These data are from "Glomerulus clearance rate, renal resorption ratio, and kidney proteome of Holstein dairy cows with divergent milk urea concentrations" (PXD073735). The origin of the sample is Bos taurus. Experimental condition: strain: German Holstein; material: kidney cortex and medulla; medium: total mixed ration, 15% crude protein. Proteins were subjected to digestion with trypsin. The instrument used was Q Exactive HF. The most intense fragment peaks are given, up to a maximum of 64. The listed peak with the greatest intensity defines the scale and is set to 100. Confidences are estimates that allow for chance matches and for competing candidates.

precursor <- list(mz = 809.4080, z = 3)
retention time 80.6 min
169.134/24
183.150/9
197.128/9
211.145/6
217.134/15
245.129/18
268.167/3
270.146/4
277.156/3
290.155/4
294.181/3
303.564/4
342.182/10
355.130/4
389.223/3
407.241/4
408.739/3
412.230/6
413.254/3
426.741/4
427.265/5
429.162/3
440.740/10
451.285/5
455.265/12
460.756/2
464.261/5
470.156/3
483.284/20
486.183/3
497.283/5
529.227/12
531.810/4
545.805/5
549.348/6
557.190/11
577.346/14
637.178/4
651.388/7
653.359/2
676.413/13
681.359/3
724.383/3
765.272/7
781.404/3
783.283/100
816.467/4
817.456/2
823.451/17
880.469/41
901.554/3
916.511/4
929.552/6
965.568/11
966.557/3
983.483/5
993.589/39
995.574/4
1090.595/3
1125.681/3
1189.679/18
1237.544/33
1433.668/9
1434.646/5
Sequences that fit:
1. AVVHGIVM(ox)GIPVPFPIPESDGC(triox)K, 85%
2. something unlisted, 15%
PTMs: oxidation on M8 and trioxidation on C22
Formula: C108H172N26O33S2
Explained intensity: 72%
Bond coverage: 13 of 22
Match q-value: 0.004
Source protein: NPC intracellular cholesterol transporter 2 (NPC2, P79345)
Protein positions: 72-94
Measured neutral mass: 2425.202 Da
Order not shown by the fragments: A1-H4, P13-I16, P17-E18, G21-K23
Ion assignments:
355.130 y3+
470.156 y4+
557.190 y5+
783.283 y7+
1237.544 y11+
1433.668 y13+
407.241 b4+
464.261 b5+
577.346 b6+
676.413 b7+
823.451 b8+
412.230 b8++
880.469 b9+
440.740 b9++
497.283 b10++
545.805 b11++
1189.679 b12+
765.272 y7-H2O+
1125.681 b12-CH4SO+
549.348 a6+
169.134 PV-CO internal
183.150 IP-CO internal
197.128 PV internal
211.145 IP internal
217.134 PF-CO internal
245.129 PF internal
268.167 GIP internal
294.181 PVP internal
342.182 PFP internal
429.162 PESD internal
455.265 PFPI internal
486.183 PESDG internal
637.178 PESDGC(triox) internal
651.388 PVPFPI internal
681.359 PFPIPE internal